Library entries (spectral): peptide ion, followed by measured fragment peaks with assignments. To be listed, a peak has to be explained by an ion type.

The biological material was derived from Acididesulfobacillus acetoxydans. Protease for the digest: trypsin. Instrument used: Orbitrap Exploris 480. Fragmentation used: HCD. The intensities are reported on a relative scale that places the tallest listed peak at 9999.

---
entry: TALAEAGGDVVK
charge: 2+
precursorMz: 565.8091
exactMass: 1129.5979
mz: [129.103, 130.087, 145.098, 147.114, 157.135, 173.093, 185.129, 201.088, 246.183, 286.178, 345.250, 357.216, 574.323, 645.359, 756.394, 774.404, 845.441, 958.527]
intensity: [1219, 595, 5073, 1322, 1576, 7676, 1978, 496, 1014, 3660, 716, 802, 3705, 6042, 1344, 6687, 9999, 4236]
assignment: ["y1-H2O", "y1-NH3", "a2", "y1", "int(AL-CO)", "b2", "int(AL)", "int(AE)", "y2", "b3", "y3", "b4", "y6", "y7", "y8-H2O", "y8", "y9", "y10"]
Chance of being right: 99%

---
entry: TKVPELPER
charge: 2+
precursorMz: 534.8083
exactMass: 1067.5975
mz: [175.120, 230.151, 311.210, 329.220, 370.702, 514.301, 643.346, 722.389, 740.397, 839.466]
intensity: [726, 2685, 829, 2900, 653, 969, 589, 665, 9999, 2447]
assignment: ["y1", "b2", "b3-H2O", "b3", "y6^2+", "y4", "y5", "y6-H2O", "y6", "y7"]
Chance of being right: 99%

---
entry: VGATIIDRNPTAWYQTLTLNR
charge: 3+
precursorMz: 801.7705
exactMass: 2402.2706
mz: [129.103, 136.076, 157.098, 159.092, 175.121, 228.136, 311.174, 402.249, 503.299, 560.814, 616.388, 717.432, 845.490, 867.456, 924.979, 925.483, 940.520, 972.500, 981.513, 1008.548, 1038.056, 1088.581, 1152.617, 1153.118, 1194.640, 1209.666, 1265.678]
intensity: [5704, 5203, 3809, 7113, 2191, 2632, 3357, 1763, 4550, 2049, 3507, 9999, 8824, 2140, 2289, 3357, 3409, 1746, 7716, 9021, 4489, 2166, 3197, 4975, 3400, 5483, 2415]
assignment: ["a2", "Y immonium", "b2", "W immonium", "y1", "b3", "b4-H2O", "y3", "y4", "b11-H2O^2+", "y5", "y6", "y7", "y14^2+", "y15^2+", "y15^2+ isotope", "b9", "y16-H2O^2+", "y16^2+", "y8", "y17^2+", "y18^2+", "y20^2+", "y20^2+ isotope", "y9", "b12", "y10"]
Chance of being right: 99%